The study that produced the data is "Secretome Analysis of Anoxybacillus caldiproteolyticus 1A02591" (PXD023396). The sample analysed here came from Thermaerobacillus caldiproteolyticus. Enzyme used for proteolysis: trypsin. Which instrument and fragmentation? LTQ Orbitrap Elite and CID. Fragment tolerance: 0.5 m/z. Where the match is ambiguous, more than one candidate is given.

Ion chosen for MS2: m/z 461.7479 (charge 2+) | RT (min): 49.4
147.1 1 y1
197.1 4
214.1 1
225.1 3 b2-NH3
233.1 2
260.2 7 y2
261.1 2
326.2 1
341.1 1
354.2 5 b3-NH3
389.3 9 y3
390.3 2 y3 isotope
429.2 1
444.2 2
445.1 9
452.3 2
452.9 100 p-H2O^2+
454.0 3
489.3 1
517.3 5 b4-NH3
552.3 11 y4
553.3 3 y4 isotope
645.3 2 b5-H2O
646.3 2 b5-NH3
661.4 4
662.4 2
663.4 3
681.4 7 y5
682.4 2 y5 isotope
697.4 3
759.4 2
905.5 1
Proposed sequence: QIEYELK (confidence 0.99)
PTMs: none; Calculated mass: 921.4807 Da; Error: +0.5 ppm; Backbone bonds with an ion: 5 of 6; Protein's organism: Thermaerobacillus caldiproteolyticus; Order not fixed by the main ion series: Q1-I2